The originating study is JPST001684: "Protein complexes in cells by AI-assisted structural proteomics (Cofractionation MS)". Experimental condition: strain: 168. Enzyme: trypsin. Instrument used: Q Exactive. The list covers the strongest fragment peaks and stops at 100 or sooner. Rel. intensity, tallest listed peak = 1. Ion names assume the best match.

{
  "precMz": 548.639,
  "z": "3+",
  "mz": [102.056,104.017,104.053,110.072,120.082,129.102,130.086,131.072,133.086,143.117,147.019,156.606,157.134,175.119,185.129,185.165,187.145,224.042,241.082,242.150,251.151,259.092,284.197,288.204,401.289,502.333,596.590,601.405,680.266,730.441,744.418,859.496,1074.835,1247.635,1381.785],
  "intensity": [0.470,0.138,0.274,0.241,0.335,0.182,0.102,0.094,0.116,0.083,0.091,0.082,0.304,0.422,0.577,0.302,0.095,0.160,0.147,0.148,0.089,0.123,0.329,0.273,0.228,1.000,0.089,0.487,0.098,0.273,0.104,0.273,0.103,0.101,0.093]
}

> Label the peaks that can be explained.
175.119 = y1 | 288.204 = y2 | 401.289 = y3 | 502.333 = y4 | 601.405 = y5 | 730.441 = y6 | 859.496 = y7 | 1247.635 = y11 | 185.129 = b2 | 284.197 = b3 | 157.134 = a2 | 241.082 = int(EE-H2O) | 242.150 = int(IGA) | 259.092 = int(EE) | 102.056 = immonium E | 104.053 = immonium M

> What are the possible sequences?
LAVIGAMEEEVTILR
Confidence: 99%

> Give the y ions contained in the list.
y1, y2, y3, y4, y5, y6, y7 and y11.